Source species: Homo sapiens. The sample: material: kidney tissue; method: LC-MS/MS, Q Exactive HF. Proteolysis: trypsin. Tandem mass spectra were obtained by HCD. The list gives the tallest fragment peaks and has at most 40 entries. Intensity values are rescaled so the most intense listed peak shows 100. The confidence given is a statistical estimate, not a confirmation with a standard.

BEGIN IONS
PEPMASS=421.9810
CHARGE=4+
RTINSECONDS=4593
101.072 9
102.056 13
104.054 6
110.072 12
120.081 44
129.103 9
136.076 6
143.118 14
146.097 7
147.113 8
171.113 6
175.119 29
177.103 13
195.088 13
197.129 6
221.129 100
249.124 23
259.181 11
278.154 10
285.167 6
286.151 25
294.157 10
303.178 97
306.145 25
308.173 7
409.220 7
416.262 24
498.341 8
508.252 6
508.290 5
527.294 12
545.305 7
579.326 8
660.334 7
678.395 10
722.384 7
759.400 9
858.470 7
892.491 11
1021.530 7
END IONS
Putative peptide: TFGLTLGHVVDEIQR
Match confidence: firm, 99%
Could also be: none
Modified residues: none
Mass error: +0.3 ppm
Share of listed intensity explained: 80%
Bonds covered: 9 of 14
Source protein: Peroxisomal bifunctional enzyme (EHHADH, Q08426)
Position in protein: 71-85
Species: Homo sapiens
Fragment annotation: 101.07 -> immonium Q, 102.06 -> immonium E, 110.07 -> immonium H, 120.08 -> immonium F, 143.12 -> int GL-CO, 171.11 -> int GL, 175.12 -> y1, 195.09 -> int GH, 221.13 -> a2, 249.12 -> b2, 278.15 -> a3, 285.17 -> y2-H2O, 286.15 -> y2-NH3, 294.16 -> int GHV, 303.18 -> y2, 306.15 -> b3, 308.17 -> int LGH, 409.22 -> int TLGH, 416.26 -> y3, 527.29 -> y4-H2O, 545.31 -> y4, 660.33 -> y5, 759.40 -> y6, 858.47 -> y7